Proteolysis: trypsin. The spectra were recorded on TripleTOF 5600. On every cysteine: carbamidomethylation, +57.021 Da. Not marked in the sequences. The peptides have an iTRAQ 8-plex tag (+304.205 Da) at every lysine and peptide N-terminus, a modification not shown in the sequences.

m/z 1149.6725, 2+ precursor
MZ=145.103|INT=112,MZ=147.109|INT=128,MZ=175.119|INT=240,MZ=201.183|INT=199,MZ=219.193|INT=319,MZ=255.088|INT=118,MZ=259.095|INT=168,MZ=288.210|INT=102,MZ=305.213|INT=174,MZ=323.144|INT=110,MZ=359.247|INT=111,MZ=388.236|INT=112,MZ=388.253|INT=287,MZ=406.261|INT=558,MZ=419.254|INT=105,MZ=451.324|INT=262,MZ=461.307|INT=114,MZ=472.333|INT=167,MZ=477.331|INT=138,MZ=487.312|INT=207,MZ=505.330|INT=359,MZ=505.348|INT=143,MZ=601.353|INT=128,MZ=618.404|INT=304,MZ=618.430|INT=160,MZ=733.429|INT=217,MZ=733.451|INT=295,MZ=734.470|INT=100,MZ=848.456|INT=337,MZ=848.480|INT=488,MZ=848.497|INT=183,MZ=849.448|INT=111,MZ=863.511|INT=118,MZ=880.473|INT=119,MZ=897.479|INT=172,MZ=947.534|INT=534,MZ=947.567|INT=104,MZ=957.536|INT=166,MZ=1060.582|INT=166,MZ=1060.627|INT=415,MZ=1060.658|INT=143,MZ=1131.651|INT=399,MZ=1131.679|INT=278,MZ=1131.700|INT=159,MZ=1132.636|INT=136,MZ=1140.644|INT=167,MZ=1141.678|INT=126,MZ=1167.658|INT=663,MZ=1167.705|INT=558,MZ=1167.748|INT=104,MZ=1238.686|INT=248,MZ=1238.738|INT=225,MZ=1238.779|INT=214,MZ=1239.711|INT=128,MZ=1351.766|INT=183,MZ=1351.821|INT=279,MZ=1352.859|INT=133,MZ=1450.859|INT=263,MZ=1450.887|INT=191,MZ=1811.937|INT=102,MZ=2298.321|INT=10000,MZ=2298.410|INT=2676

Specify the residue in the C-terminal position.
The residue is arginine (R).

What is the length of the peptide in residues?
The peptide has 18 residues.

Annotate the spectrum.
[(175.119, "y1"), (359.247, "y3"), (472.333, "y4"), (957.536, "y8"), (1167.658, "y10"), (1238.686, "y11"), (1351.821, "y12"), (1450.859, "y13"), (406.261, "b1"), (505.330, "b2"), (618.404, "b3"), (733.429, "b4"), (848.456, "b5"), (947.534, "b6"), (1060.627, "b7"), (1131.651, "b8"), (487.312, "b2-H2O"), (477.331, "a2"), (1140.644, "parent-H2O^2+"), (2298.321, "parent"), (305.213, "tag ion")]

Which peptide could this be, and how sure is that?
TVIDDVLAPLNLEEIAIR (high)

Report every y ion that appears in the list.
y1, y3, y4, y8, y10, y11, y12 and y13.